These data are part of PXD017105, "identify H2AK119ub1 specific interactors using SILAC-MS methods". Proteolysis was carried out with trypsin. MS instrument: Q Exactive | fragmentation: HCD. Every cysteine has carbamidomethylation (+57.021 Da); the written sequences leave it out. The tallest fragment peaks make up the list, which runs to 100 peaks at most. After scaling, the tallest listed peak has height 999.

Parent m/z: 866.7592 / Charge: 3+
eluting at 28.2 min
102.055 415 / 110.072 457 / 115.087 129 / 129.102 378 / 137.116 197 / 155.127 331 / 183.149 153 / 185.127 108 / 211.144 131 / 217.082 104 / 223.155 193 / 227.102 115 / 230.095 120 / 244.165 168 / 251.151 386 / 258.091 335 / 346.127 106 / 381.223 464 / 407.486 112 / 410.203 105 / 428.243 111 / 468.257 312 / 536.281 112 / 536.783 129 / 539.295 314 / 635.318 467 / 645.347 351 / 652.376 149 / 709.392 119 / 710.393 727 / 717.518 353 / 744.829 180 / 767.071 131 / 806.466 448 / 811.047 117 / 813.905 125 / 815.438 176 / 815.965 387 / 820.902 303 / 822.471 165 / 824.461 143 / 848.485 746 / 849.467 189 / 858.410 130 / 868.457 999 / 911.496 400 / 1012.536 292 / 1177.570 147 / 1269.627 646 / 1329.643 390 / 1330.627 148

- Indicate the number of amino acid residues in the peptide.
  Peptide length = 23 residues.

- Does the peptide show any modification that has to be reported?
  Yes, list a heavy SILAC label on K3 and a heavy SILAC label on K23.

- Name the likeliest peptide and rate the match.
  HIK[Label:13C(6)15N(2)]EEPLSEEEPCTSTAIASPEK[Label:13C(6)15N(2)]
Estimated probability: 99%

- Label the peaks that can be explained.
  - y12, 1269.627
- y12(2+), 635.318
- y3, 381.223
- imm(H), 110.072
- imm(E), 102.055
- y9, 911.496
- b11, 1329.643
- b2, 251.151
- b5, 645.347
- int PC, 258.091
- y1, 155.127
- y5, 539.295
- y4, 468.257
- y10, 1012.536
- y1-H2O, 137.116
- a2, 223.155
- int PL-CO, 183.149
- y6, 652.376
- y8, 824.461
- int PL, 211.144
- b9(2+) iso1, 536.783
- int PC-CO, 230.095
- int EP, 227.102
- b9(2+), 536.281
- b7(2+), 428.243
- b3-H2O(2+), 185.127
- int SEE, 346.127
- int SE, 217.082